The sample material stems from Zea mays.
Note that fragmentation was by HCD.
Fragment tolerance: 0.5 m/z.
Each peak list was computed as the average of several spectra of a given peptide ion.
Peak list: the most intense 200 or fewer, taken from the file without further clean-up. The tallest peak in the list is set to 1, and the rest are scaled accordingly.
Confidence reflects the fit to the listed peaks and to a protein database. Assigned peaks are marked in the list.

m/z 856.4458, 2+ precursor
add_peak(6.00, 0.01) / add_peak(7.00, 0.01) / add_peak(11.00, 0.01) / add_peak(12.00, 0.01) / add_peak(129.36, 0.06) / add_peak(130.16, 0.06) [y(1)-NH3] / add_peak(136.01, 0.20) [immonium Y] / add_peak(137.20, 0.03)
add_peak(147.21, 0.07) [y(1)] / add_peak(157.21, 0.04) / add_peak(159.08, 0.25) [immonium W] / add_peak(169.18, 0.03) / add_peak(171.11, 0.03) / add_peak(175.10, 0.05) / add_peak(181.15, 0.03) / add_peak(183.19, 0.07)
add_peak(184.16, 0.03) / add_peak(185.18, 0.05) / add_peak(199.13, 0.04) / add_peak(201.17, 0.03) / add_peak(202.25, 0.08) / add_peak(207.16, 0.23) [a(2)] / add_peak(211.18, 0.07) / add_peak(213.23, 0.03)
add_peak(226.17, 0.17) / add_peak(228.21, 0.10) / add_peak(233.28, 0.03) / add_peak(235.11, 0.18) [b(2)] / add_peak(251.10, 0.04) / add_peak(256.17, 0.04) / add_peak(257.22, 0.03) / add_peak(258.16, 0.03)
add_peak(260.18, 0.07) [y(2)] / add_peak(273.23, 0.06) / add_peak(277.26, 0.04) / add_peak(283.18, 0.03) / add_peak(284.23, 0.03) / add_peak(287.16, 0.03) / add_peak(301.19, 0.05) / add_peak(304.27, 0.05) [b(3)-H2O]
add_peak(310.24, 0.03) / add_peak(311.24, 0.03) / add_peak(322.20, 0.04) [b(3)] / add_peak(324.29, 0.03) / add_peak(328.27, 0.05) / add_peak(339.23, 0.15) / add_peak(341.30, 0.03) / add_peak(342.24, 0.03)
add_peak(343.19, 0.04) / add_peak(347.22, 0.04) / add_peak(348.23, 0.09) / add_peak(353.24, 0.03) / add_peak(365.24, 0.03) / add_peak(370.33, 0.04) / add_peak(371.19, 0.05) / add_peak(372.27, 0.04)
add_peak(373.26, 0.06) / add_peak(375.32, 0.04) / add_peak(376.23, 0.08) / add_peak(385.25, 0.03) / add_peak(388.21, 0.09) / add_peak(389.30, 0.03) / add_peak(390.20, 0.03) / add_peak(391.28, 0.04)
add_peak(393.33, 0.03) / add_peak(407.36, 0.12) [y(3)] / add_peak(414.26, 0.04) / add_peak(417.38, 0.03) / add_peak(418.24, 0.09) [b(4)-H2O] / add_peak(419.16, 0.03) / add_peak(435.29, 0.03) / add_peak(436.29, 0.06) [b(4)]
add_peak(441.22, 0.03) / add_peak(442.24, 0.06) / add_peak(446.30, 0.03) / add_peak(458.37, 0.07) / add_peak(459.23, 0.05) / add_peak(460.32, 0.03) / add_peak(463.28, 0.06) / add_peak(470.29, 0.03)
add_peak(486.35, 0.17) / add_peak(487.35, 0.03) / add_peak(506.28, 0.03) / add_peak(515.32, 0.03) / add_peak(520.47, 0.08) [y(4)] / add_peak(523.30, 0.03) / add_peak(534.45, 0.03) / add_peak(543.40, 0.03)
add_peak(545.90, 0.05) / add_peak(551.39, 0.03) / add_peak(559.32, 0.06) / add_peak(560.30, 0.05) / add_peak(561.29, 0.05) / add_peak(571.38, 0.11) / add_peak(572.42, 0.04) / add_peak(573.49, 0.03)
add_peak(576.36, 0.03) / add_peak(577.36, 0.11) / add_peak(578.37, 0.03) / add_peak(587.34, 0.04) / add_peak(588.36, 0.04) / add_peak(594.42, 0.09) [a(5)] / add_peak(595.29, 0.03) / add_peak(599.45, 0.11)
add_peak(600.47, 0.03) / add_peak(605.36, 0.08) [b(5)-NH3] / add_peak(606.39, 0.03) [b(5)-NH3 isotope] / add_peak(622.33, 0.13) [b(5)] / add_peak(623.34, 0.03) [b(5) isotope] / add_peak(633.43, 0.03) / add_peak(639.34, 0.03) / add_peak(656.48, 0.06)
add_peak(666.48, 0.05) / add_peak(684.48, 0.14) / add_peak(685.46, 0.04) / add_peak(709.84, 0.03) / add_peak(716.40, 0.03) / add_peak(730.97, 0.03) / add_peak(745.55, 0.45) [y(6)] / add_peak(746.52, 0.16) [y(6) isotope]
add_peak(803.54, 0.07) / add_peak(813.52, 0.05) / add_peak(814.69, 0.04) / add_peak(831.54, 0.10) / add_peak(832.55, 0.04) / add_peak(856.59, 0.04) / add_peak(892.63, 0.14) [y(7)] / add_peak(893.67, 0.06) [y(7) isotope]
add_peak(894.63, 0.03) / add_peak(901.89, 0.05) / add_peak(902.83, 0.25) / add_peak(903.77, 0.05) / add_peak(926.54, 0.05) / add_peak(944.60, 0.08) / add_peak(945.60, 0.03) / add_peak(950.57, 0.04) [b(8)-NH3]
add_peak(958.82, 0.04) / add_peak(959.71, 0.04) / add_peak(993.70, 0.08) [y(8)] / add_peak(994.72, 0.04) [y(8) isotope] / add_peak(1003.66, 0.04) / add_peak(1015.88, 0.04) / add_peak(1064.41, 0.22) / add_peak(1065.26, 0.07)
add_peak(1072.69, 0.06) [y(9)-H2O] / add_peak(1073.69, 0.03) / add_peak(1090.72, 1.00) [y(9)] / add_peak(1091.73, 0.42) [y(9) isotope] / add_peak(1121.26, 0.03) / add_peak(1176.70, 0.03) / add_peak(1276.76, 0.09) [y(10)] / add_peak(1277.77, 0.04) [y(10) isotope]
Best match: AYSNWPTFPQIFIK
P(correct): 99%
Alternatives: n/a
Formula: C85H118N18O20 | Monoisotopic mass: 1710.8770 Da | Share of listed intensity explained: 43% | Bond coverage: 11 of 13 | Residues the ladder does not order: A1-Y2, P9-Q10